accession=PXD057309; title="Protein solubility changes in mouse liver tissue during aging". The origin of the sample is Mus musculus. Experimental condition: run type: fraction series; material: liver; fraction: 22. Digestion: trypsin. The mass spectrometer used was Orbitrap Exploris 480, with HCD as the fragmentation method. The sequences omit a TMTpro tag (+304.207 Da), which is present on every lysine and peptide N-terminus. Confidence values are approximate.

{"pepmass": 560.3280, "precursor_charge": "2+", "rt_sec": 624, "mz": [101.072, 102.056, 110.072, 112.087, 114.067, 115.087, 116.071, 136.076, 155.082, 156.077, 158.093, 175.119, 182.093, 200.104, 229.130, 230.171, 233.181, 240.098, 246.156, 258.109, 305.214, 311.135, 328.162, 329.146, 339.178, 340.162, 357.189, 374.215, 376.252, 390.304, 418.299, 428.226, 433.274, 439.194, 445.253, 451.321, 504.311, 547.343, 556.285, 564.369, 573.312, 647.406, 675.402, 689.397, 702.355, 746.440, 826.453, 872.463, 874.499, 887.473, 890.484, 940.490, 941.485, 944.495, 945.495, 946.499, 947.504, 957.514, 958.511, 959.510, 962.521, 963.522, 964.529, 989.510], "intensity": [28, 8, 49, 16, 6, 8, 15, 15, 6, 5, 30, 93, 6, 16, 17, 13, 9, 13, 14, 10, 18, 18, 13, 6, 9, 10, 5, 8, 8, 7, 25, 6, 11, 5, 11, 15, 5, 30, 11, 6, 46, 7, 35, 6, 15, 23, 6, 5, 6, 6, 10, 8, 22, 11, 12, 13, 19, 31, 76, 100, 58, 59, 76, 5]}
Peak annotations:
- 101.072: imm(Q)
- 102.056: imm(E)
- 112.087: imm(R-NH3)
- 158.093: y1-NH3
- 175.119: y1
- 229.130: y2-NH3
- 246.156: y2
- 305.214: whole tag
- 311.135: EQA-H2O internal
- 328.162: QAQ internal
- 329.146: EQA internal
- 357.189: y3-NH3
- 374.215: y3
- 390.304: a1
- 418.299: b1
- 428.226: y4-NH3
- 445.253: y4
- 547.343: b2
- 556.285: y5-NH3
- 573.312: y5
- 647.406: a3
- 675.402: b3
- 702.355: y6
- 746.440: b4
- 874.499: b5
Putative IDs:
* LEQAQAR (confidence 99%)
Mods: only the fixed ones
Elemental formula: C41[13C]7H83N13[15N]2O15
Calculated mass: 1118.6369 Da
Precursor mass error: +4.1 ppm
Backbone bonds with an ion: 6 of 6
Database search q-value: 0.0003
Protein's organism: Mus musculus
Measured neutral mass: 1118.641 Da